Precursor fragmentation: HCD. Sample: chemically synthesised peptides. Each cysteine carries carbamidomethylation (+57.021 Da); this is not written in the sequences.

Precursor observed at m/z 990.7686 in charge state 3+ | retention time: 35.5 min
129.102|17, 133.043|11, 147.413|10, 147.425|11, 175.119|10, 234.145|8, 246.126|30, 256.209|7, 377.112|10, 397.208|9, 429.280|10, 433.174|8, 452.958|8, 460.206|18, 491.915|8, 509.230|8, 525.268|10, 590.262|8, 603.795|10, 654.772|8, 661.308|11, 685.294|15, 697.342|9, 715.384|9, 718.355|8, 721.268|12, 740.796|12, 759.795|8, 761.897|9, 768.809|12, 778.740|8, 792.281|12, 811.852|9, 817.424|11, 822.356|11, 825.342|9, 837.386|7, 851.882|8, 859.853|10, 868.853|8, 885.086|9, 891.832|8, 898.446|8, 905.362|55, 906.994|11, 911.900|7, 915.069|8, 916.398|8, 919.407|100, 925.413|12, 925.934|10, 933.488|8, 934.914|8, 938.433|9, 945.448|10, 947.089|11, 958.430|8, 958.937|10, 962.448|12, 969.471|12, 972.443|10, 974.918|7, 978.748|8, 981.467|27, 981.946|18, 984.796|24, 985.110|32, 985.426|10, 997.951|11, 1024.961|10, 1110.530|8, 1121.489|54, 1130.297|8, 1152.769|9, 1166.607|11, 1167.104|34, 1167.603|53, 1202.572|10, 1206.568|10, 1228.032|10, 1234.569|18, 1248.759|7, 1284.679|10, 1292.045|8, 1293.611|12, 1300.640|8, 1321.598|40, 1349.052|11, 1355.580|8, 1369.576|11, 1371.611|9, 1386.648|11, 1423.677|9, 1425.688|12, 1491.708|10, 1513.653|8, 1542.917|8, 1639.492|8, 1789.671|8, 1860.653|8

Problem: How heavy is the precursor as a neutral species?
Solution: 2969.284 Da; that is (m/z − 1.00728) times 3.

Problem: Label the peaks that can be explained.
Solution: y2 +SK 234.145 | y3 +Y 397.208 | y4 +Q 525.268 | y5 +C 685.294 | y6 +H 822.356 | y7 +P 919.407 | y7²⁺ 460.206 | y9 +MA 1121.489 | y10 +L 1234.569 | y11 +S 1321.598 | y11²⁺ 661.308 | y13 +GL 1491.708 | y16²⁺ +ACQ 925.934 | y18²⁺ +GS 997.951 | y24²⁺ 1371.611 | y25³⁺ +P 947.089 | b6 792.281 | b7 +I 905.362 | b14²⁺ 768.809 | b15²⁺ +L 825.342 | b16²⁺ +S 868.853 | b17²⁺ +L 925.413 | y1-H2O 129.102 | y8-H2O 972.443 | y19-NH3²⁺ 1024.961 | b14-H2O²⁺ 759.795 | b16-H2O²⁺ 859.853 | b17-H2O²⁺ 916.398 | parent-NH3³⁺ 985.110 | immonium C(cam) 133.043

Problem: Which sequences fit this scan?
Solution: MPCKCDIAGSACQGLSLMAPHCQYSK
ID confidence: near certain, 99%